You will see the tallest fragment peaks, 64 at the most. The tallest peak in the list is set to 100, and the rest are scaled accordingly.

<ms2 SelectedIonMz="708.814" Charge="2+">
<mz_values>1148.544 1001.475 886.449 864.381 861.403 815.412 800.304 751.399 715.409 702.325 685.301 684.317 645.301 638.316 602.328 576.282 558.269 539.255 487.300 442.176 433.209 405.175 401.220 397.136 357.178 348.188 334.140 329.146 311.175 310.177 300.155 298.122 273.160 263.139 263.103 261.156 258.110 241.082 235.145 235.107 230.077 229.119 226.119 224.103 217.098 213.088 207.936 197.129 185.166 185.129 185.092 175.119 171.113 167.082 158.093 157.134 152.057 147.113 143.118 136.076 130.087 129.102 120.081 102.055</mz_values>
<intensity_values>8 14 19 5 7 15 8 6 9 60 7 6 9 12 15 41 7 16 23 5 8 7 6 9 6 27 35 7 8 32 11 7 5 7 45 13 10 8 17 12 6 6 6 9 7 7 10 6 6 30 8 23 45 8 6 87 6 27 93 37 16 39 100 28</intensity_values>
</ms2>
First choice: AVFDALGS[Phospho]PMSNK
Conf.: high, 99%
Alternative assignments: none close
Mods: phosphorylation on S8
Elemental formula: C58H94N15O22PS
Explained intensity: 65%
Bond coverage: 7 of 12
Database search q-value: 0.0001
From protein: Serine hydroxymethyltransferase, cytosolic (for, P34898)
Observed mass: 1415.613 Da
Order taken from the database: A1-V2, F3-D4, A5-L6, G7-S8, P9-M10
Marked peaks: 120.081 = F immonium; 129.102 = y_1-H2O; 130.087 = y_1-NH3; 143.118 = a_2; 147.113 = y_1; 157.134 = AL-CO internal; 171.113 = b_2; 185.129 = AL internal; 235.107 = FD-CO internal; 261.156 = y_2; 263.103 = FD internal; 300.155 = DAL internal; 334.140 = FDA internal; 348.188 = y_3; 357.178 = DALG internal; 433.209 = b_4; 558.269 = y_5-H2O; 576.282 = y_5; 645.301 = y_6-H3PO4; 702.325 = y_7-H3PO4; 800.304 = y_7; 815.412 = y_8-H3PO4; 886.449 = y_9-H3PO4; 1001.475 = y_10-H3PO4; 1148.544 = y_11-H3PO4

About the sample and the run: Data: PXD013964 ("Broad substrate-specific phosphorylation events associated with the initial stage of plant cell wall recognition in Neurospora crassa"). Organism(s): Neurospora crassa. Experimental condition: strain: FGSC 2489; genotype: wild type; medium: Vogel's salts, pre-grown on 2% sucrose; treatment: D-glucose; dose: 2 mM; time: 2 minute; extract: IMAC phosphopeptide enrichment. Proteins were cut into peptides with trypsin. MS/MS acquired on Q Exactive.